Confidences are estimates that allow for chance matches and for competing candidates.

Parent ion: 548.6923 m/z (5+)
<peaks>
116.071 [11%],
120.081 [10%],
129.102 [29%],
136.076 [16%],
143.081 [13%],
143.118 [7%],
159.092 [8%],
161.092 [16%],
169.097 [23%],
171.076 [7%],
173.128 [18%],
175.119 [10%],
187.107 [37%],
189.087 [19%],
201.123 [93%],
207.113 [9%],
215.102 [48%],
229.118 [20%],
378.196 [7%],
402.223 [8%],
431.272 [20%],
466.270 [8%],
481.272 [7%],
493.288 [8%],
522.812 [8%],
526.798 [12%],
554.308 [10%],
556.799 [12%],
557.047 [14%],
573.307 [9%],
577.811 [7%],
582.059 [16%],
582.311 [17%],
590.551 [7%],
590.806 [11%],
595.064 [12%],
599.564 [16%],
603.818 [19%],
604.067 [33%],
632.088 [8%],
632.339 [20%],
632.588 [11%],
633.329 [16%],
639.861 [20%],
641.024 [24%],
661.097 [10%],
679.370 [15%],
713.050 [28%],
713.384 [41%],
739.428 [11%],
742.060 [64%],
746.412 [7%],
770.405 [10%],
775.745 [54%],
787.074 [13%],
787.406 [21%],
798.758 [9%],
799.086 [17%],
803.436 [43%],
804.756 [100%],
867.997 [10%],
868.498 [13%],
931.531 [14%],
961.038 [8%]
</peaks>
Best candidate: VDLSTSTDWKEAKSFLKGLSDKQR - confident
Share of listed intensity explained: 65%
Bond coverage: 17 of 23
Precursor neutral mass: 2738.425 Da
Order not fixed by the main ion series: V1-D2, K10-E11, A12-K13, S14-F15, S20-D21, K22-Q23
Annotation: immonium F (120.081) | immonium W (159.092) | int. ST-CO (161.092) | int. ST-H2O (171.076) | int. LS-CO (173.128) | y1 (175.119) | a2 (187.107) | int. ST (189.087) | int. LS (201.123) | b2 (215.102) | int. DL (229.118) | y7++ (402.223) | y3 (431.272) | y8++ (466.270) | y13+++ (493.288) | y9++ (522.812) | y5 (633.329) | y11++ (639.861) | y16+++ (641.024) | y17+++ (679.370) | y18+++ (713.050) | y18+++ iso1 (713.384) | y13++ (739.428) | y19+++ (742.060) | y6 (746.412) | y20+++ (775.745) | y7 (803.436) | y21+++ (804.756) | y15++ (867.997) | y15++ iso1 (868.498) | y8 (931.531) | y16++ (961.038)

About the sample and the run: The origin of the sample is Homo sapiens. For digestion, trypsin was used. Fragmented by HCD.